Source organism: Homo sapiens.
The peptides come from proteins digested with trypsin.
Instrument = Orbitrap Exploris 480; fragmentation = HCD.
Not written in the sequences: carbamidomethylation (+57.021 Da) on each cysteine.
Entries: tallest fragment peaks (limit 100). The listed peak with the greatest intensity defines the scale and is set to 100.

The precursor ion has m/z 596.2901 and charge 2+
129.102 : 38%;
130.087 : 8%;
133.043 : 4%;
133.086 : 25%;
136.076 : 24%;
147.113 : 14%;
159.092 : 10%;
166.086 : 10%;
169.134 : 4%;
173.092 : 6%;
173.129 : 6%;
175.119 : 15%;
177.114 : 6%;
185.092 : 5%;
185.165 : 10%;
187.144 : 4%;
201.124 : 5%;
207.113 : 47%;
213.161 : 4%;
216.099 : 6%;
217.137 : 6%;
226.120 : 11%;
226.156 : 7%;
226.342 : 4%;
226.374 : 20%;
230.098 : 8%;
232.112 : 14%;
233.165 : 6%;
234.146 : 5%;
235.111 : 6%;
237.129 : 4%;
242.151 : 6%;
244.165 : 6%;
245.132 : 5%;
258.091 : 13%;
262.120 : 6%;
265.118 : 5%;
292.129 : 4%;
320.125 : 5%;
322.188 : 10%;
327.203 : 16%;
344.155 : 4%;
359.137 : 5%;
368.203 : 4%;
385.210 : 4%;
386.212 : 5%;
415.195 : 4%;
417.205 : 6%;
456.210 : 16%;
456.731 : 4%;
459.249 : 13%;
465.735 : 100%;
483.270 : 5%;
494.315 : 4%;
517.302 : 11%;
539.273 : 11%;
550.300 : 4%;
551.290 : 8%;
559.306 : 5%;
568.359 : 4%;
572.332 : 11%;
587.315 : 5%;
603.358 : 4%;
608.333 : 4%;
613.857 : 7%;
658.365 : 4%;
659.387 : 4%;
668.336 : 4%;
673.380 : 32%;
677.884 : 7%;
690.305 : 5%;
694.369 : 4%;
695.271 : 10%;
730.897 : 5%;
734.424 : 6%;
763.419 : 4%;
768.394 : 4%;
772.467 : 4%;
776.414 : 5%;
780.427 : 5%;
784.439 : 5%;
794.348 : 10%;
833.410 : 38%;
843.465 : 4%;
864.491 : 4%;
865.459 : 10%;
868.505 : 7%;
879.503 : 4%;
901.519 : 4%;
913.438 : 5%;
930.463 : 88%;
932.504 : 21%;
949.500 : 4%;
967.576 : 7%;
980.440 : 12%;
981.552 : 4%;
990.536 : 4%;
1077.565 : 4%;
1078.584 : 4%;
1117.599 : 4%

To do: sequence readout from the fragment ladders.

Precursor: m/z 596.2901; charge: 2+; neutral mass: 1190.566 Da.

Reading the y ions from the C-terminus, with water plus a proton (19.018) as the start:
y1 175.119: +156.101 = R
y2 322.188: +147.069 = F
y3 459.249: +137.061 = H
y4 572.332: +113.083 = L/I
y5 673.380: +101.048 = T
y6 833.410: +160.030 = C(+57.02)
y7 930.463: +97.053 = P
Interval from the last y ion to the full peptide (MH+): 261.11 = a gap that could be F + N

So far the sequence reads <261.11>PCTLHFR, with masses in place of the unread parts. Leu and Ile weigh the same, so both are written L.

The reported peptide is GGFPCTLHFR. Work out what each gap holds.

261.11: GGF, 261.111 by calculation
Its calculated mass is 1190.565 Da, and the precursor gives 1190.566.

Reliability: 99%
Peak identities:
- y7^2, 465.735
- y7, 930.463
- y6, 833.410
- y5, 673.380
- y1, 175.119
- y3, 459.249
- y4, 572.332
- y8^2, 539.273
- y2, 322.188
- b3, 262.120
- y6^2, 417.205
- int. PCT, 359.137
- y7-17, 913.438
- y7-18^2, 456.731
- immonium C(cam), 133.043